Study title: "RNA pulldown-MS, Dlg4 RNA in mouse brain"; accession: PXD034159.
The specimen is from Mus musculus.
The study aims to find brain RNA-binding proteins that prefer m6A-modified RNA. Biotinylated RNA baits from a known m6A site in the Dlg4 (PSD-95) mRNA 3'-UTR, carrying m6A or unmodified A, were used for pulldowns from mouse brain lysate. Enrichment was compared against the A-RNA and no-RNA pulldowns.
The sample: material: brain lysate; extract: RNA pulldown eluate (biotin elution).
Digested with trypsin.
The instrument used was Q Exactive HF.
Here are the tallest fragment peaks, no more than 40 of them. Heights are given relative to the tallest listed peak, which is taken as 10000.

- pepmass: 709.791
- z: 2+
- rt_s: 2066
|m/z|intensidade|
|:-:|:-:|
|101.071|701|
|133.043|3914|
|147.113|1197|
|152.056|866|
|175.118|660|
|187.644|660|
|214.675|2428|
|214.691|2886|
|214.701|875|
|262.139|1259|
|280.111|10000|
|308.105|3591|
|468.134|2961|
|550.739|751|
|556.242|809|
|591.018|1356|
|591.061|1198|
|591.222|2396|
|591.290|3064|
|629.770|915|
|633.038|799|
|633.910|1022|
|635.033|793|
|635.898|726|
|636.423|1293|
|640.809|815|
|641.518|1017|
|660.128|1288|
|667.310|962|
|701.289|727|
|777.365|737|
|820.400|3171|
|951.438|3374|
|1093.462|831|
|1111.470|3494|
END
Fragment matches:
mz,ion
133.043,a1+
147.113,y1+
262.139,y2+
280.111,a2+
308.105,b2+
468.134,b3+
556.242,y9++
629.770,y10++
820.400,y7+
951.438,y8+
1093.462,y9-H2O+
1111.470,y9+
Peptide: C[Carbamidomethyl]FC[Carbamidomethyl]MTDDKVDK
Confidence in the match: confident
Share of listed intensity explained: 56%; Cleavages seen: 6 of 10; Protein: Ankyrin-2 (Ank2, Q8C8R3); Position in protein: 1313-1323; Taxon: Mus musculus; Observed mass: 1417.567 Da; Residues the ladder does not order: T5-V9